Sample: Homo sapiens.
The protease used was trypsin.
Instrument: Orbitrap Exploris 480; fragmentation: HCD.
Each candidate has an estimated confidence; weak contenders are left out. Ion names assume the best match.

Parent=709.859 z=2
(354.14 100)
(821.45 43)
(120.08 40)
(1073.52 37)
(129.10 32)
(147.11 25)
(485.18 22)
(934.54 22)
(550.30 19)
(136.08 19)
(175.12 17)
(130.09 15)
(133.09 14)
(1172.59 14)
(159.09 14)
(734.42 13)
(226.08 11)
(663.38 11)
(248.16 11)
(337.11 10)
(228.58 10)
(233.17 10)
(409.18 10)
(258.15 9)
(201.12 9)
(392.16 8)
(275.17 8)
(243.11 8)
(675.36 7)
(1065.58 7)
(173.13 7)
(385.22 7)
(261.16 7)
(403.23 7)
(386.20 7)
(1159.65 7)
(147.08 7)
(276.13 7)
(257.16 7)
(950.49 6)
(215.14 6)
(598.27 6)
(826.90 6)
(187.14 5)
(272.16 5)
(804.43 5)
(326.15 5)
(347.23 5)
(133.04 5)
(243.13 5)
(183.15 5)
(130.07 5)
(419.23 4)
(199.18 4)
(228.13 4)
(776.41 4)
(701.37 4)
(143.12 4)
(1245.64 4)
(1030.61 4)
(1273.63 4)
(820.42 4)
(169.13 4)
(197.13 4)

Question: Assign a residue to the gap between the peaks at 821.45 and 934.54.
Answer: The observed gap, 113.09, agrees with the residue mass of leucine or isoleucine (L/I), 113.08.

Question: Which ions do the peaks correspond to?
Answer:
m/z 120.08: imm. F
m/z 129.10: y1-18
m/z 130.09: y1-17
m/z 147.11: y1
m/z 173.13: internal LS-28
m/z 201.12: internal LS
m/z 226.08: b2
m/z 233.17: internal LF-28
m/z 243.11: internal NQ
m/z 257.16: y2-18
m/z 258.15: y2-17
m/z 261.16: internal LF
m/z 272.16: internal LSA
m/z 275.17: y2
m/z 276.13: internal FQ
m/z 326.15: a3
m/z 337.11: b3-17
m/z 354.14: b3
m/z 385.22: y3-18
m/z 386.20: y3-17
m/z 403.23: y3
m/z 419.23: internal SALF
m/z 485.18: b4
m/z 550.30: y4
m/z 598.27: b5
m/z 663.38: y5
m/z 734.42: y6
m/z 804.43: y7-17
m/z 821.45: y7
m/z 934.54: y8
m/z 1065.58: y9

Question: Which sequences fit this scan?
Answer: [Gln->pyro-Glu]-QNQMLSALFQQK (0.99)

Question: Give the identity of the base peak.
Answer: m/z 354.14 = b3; the first 3 residues (QNQ), charge 1+.